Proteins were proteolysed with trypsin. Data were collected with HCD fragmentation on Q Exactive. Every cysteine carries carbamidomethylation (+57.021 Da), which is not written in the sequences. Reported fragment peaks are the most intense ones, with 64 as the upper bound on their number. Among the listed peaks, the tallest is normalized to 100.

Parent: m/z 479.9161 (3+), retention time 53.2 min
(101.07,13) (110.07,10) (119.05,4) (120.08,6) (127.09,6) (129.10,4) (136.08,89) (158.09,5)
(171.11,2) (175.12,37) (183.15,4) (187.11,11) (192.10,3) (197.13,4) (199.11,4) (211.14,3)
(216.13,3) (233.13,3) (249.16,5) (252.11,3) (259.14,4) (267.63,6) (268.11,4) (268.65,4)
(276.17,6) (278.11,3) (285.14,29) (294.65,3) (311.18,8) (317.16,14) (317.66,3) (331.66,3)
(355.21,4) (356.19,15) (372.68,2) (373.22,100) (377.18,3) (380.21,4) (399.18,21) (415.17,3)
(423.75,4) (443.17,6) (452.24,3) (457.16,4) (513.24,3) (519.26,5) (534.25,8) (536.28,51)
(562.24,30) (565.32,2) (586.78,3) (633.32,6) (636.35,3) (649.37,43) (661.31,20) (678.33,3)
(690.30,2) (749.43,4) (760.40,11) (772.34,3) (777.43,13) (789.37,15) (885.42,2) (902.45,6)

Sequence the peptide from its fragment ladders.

Given a precursor m/z of 479.9161 and a charge of 3+, the neutral mass equals 1436.726 Da.

We read the y series from the C-terminus, starting from water plus a proton (19.018):
y1 175.12: +156.10 = R
y2 276.17: +101.05 = T
y3 373.22: +97.05 = P
y4 536.28: +163.06 = Y
y5 649.37: +113.09 = L/I
y6 777.43: +128.06 = Q
The whole peptide (MH+) lies 660.30 above the last y ion, matching an open gap

b series, read from the N-terminus, starting from a proton (1.007):
b2 285.14: +284.13 = maybe F + H; order not shown
b3 399.18: +114.04 = N
b4 562.24: +163.06 = Y
b5 661.31: +99.07 = V
b6 789.37: +128.06 = Q
b7 902.45: +113.08 = L/I

Combined: {284.13}NYVQLYPTR. These steps give only the mass of each gap. Read L as L or I.

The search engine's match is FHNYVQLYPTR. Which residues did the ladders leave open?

284.13 Da is FH, whose residues add up to 284.127.
Whole peptide: calculated 1436.720 Da, measured 1436.726.

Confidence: 0.99
Fragment ions: 101.07 (immonium Q), 110.07 (immonium H), 120.08 (immonium F), 136.08 (immonium Y), 158.09 (y1-17), 171.11 (int PT-28), 175.12 (y1), 187.11 (y3^2), 199.11 (int PT), 252.11 (int HN), 259.14 (y2-17), 268.65 (y4^2), 276.17 (y2), 278.11 (int NY), 285.14 (b2), 355.21 (y3-18), 356.19 (y3-17), 373.22 (y3), 377.18 (int NYV), 380.21 (y6-18^2), 399.18 (b3), 415.17 (int HNY), 519.26 (y4-17), 534.25 (a4), 536.28 (y4), 562.24 (b4), 633.32 (a5), 649.37 (y5), 661.31 (b5), 760.40 (y6-17), 772.34 (b6-17), 777.43 (y6), 789.37 (b6), 885.42 (b7-17), 902.45 (b7)